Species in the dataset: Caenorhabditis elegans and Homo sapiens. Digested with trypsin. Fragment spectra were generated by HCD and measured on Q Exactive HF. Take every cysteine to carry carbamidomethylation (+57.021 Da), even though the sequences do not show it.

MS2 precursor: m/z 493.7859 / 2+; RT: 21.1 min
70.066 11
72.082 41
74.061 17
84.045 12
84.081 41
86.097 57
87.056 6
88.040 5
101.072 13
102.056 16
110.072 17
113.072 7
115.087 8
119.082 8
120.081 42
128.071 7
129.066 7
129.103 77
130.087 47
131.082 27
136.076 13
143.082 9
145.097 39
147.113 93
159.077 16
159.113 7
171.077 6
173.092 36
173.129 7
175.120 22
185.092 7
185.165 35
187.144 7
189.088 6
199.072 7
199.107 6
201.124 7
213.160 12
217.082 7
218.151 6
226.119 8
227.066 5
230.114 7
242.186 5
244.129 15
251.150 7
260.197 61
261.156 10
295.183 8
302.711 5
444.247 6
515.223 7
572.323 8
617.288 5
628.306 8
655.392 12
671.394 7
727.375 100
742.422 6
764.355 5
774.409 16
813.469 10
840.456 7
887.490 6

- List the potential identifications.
  #1 VINREDIK	probable

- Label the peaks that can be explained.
  72.082 → immonium V
84.045 → immonium E-18
84.081 → immonium K-17
86.097 → immonium L/I
87.056 → immonium N
88.040 → immonium D
102.056 → immonium E
129.103 → y1-18
130.087 → y1-17
147.113 → y1
185.165 → a2
213.160 → b2
242.186 → y2-18
260.197 → y2
444.247 → y7(2+)
515.223 → internal-NRED
727.375 → b6
774.409 → y6
840.456 → b7
887.490 → y7

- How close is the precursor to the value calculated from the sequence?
  Theoretical m/z 493.7851; mass error +1.6 ppm.